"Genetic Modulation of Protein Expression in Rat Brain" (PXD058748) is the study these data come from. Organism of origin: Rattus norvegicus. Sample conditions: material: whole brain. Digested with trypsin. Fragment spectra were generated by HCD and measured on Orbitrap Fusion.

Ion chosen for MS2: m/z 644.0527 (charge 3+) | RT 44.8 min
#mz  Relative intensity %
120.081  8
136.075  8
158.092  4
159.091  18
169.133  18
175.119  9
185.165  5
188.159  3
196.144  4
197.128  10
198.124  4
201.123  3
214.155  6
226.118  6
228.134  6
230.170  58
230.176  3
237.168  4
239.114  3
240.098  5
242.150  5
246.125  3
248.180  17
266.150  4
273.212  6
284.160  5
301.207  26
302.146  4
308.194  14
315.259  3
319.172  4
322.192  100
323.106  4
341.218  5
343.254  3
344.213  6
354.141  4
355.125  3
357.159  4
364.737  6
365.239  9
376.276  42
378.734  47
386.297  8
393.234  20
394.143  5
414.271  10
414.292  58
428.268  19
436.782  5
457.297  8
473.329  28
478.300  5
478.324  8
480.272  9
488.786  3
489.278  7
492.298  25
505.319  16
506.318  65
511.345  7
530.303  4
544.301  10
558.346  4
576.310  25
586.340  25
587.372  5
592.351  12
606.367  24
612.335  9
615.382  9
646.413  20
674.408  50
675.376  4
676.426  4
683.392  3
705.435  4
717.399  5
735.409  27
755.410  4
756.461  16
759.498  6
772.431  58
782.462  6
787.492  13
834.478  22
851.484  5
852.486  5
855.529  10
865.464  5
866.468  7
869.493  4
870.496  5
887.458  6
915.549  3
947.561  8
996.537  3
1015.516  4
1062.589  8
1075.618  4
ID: [TMT6plex]-YIHLVQIVETEK[TMT6plex] (0.99)
Chemical formula: C84[13C]8H150N18[15N]2O24
Precursor error: +1.1 ppm
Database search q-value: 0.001
Order not shown by the fragments: none
Labelled peaks:
y1	376.28
y2	505.32
y3	606.37
y4	735.41
y5	834.48
y6	947.56
y7	1075.62
b1	393.23
b2	506.32
b3^2	322.19
b4	756.46
b4^2	378.73
b5	855.53
b5^2	428.27
b6^2	492.30
y4-H2O	717.40
a1	365.24
a2	478.32
a3	615.38
internal-LVQ	341.22
Imm-Y	136.08
tag ion	230.17